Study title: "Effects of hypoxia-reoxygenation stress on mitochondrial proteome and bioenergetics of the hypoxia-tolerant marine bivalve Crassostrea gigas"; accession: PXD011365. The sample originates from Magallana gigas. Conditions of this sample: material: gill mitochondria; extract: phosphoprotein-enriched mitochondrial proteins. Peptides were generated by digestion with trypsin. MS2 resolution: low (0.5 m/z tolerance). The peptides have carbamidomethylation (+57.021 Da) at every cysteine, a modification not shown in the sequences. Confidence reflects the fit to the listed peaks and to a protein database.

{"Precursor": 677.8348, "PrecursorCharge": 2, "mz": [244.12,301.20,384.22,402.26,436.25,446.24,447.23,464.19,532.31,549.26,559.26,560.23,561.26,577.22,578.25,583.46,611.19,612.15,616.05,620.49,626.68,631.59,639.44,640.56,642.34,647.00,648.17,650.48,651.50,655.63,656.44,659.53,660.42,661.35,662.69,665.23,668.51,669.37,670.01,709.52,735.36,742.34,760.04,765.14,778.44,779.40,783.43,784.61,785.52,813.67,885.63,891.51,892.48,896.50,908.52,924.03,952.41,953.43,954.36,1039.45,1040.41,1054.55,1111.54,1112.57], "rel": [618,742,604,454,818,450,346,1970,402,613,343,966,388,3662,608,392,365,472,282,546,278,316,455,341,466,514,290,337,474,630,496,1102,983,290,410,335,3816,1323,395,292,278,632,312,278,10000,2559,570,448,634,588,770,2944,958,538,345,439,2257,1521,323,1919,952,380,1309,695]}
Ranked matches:
1. NEGYIPSNYVAK | 90%
Modified residues: none
Elemental formula: C61H91N15O20
Monoisotopic mass: 1353.6565 Da
Precursor mass error: -1.1 ppm
Bonds covered: 4 of 11
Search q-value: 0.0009
Order not fixed by the main ion series: N1-E2, P6-K12
Identified fragments: 244.12 -> b2 | 301.20 -> b3 | 436.25 -> a4 | 464.19 -> b4 | 549.26 -> a5 | 559.26 -> b5-H2O | 560.23 -> b5-NH3 | 561.26 -> b5-NH3 13C | 577.22 -> b5 | 578.25 -> b5 13C | 668.51 -> precursor-H2O^2+ | 778.44 -> y7 | 779.40 -> y7 13C | 891.51 -> y8 | 892.48 -> y8 13C | 1054.55 -> y9 | 1111.54 -> y10 | 1112.57 -> y10 13C